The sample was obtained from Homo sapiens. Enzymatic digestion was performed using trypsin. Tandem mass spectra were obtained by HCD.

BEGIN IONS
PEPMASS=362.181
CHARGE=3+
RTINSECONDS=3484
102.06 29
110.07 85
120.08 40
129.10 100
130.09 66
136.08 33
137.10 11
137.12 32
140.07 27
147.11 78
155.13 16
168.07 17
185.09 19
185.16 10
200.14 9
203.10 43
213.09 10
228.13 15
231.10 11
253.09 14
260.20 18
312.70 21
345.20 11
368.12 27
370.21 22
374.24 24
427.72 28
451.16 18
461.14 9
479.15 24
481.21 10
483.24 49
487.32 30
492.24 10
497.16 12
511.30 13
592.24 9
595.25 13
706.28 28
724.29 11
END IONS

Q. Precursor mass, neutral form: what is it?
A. 1083.521 Da, which is the difference m/z − 1.00728 multiplied by 3.

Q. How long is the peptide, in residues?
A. The peptide has 9 residues.

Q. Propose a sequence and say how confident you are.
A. TEN[+0.9840]DHINLK
Posterior probability: 99%

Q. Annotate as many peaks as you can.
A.
m/z 102.06: Imm-E
m/z 110.07: Imm-H
m/z 129.10: y1-H2O
m/z 130.09: y1-NH3
m/z 147.11: y1
m/z 200.14: internal IN-CO
m/z 203.10: a2
m/z 213.09: b2-H2O
m/z 228.13: internal IN
m/z 231.10: b2
m/z 253.09: internal DH
m/z 260.20: y2
m/z 312.70: y5 2+
m/z 368.12: internal N[+0.9840]DH
m/z 370.21: y6 2+
m/z 374.24: y3
m/z 427.72: y7 2+
m/z 481.21: internal N[+0.9840]DHI
m/z 483.24: y8-H2O 2+
m/z 487.32: y4
m/z 492.24: y8 2+
m/z 497.16: internal EN[+0.9840]DH

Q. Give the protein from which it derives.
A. Small ubiquitin-related modifier 3 (SUMO3, P55854), residues 12 to 20.